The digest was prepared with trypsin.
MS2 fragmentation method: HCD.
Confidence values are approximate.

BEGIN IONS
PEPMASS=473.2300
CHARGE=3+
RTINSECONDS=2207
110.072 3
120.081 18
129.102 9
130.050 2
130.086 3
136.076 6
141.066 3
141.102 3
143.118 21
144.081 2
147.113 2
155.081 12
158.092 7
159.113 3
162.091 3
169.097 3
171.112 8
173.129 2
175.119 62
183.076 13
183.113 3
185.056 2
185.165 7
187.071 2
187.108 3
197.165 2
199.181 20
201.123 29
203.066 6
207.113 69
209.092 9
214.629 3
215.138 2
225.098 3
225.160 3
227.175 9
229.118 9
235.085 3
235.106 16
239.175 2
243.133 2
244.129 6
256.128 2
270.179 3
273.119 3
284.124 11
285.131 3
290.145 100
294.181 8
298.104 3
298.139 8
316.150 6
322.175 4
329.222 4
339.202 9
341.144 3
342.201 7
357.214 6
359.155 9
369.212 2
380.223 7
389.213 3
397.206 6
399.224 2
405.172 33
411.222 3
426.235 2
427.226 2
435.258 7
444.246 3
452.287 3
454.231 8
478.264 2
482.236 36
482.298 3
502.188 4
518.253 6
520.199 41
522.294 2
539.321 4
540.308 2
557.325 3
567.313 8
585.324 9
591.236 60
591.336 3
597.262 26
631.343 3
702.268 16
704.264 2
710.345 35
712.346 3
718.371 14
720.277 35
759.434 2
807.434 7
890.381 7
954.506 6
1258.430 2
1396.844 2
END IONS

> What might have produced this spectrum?
ILDSVGIEADDDR
Chance of being right: 99%

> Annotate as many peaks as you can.
y1 +R 175.119, y2 +D 290.145, y3 +D 405.172, y4 +D 520.199, y5 +A 591.236, y6 +E 720.277, y8 +GI 890.381, b2 +IL 227.175, b3 +D 342.201, b6 +SVG 585.324, y1-NH3 158.092, y2-NH3 273.119, y4-H2O 502.188, y6-H2O 702.268, b4-H2O 411.222, b6-H2O 567.313, a2 199.181, a6 557.325, internal GI-CO 143.118, internal SV-CO 159.113, internal SV-H2O 169.097, internal GI 171.112, internal DS-H2O 185.056, internal AD 187.071, internal SV 187.108, internal LD-CO 201.123, internal DS 203.066, internal IE-CO 215.138, internal LD 229.118, internal IE 243.133, internal SVG 244.129, internal VGI 270.179, internal LDS-H2O 298.139, internal LDS 316.150, internal SVGI 357.214, internal DSVG 359.155, internal VGIE 399.224

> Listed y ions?
y1, y2, y3, y4, y5, y6 and y8.

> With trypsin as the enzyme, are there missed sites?
The peptide contains none.